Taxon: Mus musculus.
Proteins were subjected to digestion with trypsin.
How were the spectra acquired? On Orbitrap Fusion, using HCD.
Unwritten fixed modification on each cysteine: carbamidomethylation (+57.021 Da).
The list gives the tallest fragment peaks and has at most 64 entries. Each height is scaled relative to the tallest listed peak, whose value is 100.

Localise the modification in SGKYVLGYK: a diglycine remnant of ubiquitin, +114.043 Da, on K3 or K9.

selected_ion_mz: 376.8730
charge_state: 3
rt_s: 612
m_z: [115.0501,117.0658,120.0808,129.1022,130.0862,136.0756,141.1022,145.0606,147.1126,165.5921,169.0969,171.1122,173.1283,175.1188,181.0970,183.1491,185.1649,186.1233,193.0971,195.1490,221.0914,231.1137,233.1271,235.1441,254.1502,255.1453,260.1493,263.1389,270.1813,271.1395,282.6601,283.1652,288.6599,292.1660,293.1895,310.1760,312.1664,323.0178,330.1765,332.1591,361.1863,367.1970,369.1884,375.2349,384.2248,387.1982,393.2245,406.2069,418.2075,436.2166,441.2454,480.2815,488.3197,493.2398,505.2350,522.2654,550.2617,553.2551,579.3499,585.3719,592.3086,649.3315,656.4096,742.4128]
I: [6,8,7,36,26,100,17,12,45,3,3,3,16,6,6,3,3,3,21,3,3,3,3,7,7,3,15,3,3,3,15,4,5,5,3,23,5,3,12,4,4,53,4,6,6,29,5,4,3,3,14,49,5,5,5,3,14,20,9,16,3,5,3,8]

Putting the modification on K3 matches y(1) at 147.1126, y(3) at 367.1970 and y(4) at 480.2815; putting it on K9 does not. site: K3 | peptide: SGK[GG]YVLGYK.

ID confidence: 0.99
Marked peaks: y(1) at 147.1126; y(2) at 310.1760; y(3) at 367.1970; y(4) at 480.2815; y(5) at 579.3499; y(6) at 742.4128; b(2) at 145.0606; b(3) at 387.1982; b(4) at 550.2617; b(5) at 649.3315; y(1)-H2O at 129.1022; y(1)-NH3 at 130.0862; y(2)-H2O at 292.1660; b(3)-H2O at 369.1884; a(2) at 117.0658; a(4) at 522.2654; internal-LG at 171.1122; internal-GY-CO at 193.0971; internal-GY at 221.0914; internal-YV-CO at 235.1441; internal-YV at 263.1389; internal-VLG at 270.1813; internal-K[GG]Y at 406.2069; immonium Y at 136.0756